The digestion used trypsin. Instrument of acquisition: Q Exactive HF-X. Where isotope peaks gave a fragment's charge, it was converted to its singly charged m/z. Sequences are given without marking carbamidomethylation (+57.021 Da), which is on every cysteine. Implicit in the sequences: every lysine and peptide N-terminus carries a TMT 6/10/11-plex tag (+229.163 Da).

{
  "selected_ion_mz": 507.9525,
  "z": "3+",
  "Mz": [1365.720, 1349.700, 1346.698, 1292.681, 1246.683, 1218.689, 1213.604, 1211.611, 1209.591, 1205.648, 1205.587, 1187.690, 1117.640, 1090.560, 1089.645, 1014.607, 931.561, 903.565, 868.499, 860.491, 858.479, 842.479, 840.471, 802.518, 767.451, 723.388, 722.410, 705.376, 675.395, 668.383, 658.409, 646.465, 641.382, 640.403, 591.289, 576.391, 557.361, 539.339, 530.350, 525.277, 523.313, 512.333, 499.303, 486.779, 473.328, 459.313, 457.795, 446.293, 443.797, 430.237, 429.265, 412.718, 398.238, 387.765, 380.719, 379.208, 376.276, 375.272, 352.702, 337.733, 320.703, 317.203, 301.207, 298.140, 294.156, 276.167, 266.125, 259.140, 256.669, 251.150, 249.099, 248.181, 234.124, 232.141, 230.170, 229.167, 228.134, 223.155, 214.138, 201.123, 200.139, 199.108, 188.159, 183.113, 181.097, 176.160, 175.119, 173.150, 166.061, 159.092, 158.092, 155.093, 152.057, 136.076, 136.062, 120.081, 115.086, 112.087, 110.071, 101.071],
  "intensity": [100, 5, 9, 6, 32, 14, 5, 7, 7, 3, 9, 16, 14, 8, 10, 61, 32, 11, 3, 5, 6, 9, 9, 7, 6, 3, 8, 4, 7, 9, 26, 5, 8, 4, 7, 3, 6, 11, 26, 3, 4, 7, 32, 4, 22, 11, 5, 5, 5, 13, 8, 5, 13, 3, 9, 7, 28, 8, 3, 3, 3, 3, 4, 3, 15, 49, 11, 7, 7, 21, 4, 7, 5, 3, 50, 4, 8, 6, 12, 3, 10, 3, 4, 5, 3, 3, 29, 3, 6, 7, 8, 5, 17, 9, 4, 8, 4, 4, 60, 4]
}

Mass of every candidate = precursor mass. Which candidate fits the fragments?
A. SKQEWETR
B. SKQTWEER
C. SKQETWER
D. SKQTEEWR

Option A: SKQEWETR.

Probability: 99%
Peak assignments: imm Q 101.071, imm R-NH3 112.087, y1-NH3 158.092, imm W 159.092, y1 175.119, tag ion 230.170, y2-NH3 259.140, y2 276.167, b1 317.203, b2++ 337.733, y4 591.289, a2 646.465, b3 802.518, a4 903.565, b4 931.561, a5 1089.645, b5 1117.640, y7 1205.648, a6 1218.689, b6 1246.683